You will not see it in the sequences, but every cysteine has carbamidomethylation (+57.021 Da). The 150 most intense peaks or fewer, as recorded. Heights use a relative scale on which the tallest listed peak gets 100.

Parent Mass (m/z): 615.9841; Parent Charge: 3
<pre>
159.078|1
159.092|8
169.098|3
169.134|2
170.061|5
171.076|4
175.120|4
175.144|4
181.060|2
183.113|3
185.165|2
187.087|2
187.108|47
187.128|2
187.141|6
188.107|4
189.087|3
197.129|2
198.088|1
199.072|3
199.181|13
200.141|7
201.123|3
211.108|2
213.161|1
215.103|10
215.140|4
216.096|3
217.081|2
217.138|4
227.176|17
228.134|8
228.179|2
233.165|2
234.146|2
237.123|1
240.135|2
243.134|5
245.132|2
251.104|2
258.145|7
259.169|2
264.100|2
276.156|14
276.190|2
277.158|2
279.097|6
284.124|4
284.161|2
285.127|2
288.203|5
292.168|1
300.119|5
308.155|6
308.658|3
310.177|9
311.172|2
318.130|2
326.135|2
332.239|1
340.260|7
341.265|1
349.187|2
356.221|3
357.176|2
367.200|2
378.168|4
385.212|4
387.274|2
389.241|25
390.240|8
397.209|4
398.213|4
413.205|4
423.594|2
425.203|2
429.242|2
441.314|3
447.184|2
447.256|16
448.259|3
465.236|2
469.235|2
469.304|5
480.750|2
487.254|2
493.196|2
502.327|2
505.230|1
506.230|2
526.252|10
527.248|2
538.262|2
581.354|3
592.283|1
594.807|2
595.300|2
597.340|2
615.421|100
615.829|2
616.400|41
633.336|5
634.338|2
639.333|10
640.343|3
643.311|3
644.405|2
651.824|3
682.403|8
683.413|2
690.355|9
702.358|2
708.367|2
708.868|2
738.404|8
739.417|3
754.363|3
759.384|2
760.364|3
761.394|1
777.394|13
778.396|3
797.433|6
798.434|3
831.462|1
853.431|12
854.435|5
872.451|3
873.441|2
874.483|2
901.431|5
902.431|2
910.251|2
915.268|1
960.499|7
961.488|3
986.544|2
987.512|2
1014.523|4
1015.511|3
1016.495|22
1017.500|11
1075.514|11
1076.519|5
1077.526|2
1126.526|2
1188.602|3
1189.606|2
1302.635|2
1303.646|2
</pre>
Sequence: ESTIINLDYDTGHVLR - 99%
Mods: none | Chemical formula: C80H128N22O28 | Monoisotopic mass: 1844.9268 Da | Precursor error: +2.0 ppm | Share of listed intensity explained: 13% | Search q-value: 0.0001 | Precursor neutral mass: 1844.930 Da | Stretches of unproven order: E1-S2, G12-H13
Annotated peaks:
* 175.12 = y1
* 189.09 = a2
* 199.07 = b2-H2O
* 217.08 = b2
* 288.20 = y2
* 300.12 = b3-H2O
* 318.13 = b3
* 387.27 = y3
* 413.21 = b4-H2O
* 480.75 = y8^2
* 538.26 = y9^2
* 581.35 = y5
* 594.81 = y10^2
* 643.31 = y11-NH3^2
* 651.82 = y11^2
* 682.40 = y6
* 683.41 = y6 13C
* 708.37 = y12^2
* 708.87 = y12^2 13C
* 797.43 = y7
* 798.43 = y7 13C
* 960.50 = y8
* 1075.51 = y9
* 1076.52 = y9 13C
* 1077.53 = y9 13C2
* 1188.60 = y10
* 1189.61 = y10 13C
* 1302.64 = y11
* 1303.65 = y11 13C

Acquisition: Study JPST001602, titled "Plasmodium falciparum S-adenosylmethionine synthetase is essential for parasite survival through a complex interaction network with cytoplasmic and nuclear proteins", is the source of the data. The sample: organism: Plasmodium falciparum; strain: NF54; extract: streptavidin pull-down of biotinylated proteins; method: nanoLC-MS/MS Orbitrap Exploris 480 DDA positive mode. Digest: trypsin. Fragmented by HCD.